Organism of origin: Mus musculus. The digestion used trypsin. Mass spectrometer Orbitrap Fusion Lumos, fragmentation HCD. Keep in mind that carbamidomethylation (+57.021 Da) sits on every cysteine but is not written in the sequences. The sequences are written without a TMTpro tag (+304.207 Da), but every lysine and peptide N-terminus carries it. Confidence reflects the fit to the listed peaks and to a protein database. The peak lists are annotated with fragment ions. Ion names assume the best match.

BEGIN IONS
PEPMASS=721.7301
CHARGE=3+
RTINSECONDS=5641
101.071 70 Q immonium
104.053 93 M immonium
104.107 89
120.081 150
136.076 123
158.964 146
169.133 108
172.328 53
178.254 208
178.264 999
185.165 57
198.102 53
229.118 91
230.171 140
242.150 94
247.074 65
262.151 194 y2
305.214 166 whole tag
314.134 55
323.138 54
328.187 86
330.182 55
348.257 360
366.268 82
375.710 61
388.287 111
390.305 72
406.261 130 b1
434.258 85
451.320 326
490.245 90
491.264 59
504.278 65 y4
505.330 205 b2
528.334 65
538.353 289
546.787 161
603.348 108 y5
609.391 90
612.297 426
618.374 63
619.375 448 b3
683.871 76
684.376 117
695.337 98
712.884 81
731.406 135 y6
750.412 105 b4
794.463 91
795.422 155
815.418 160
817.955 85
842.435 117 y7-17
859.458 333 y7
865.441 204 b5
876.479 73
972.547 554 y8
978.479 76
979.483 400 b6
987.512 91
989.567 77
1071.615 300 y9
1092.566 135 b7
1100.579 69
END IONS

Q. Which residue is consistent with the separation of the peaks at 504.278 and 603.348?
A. Taking the difference yields 99.070, in agreement with valine (V), residue mass 99.068.

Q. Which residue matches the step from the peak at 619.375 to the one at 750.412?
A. The interval measures 131.037 and matches methionine (M), residue mass 131.040.

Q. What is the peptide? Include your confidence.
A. TVNMDNLVLQQVLESR
How sure: near certain

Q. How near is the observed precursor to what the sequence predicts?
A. Theoretical m/z 721.7303; mass error -0.2 ppm.

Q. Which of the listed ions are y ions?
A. y2, y4, y5, y6, y7, y8 and y9.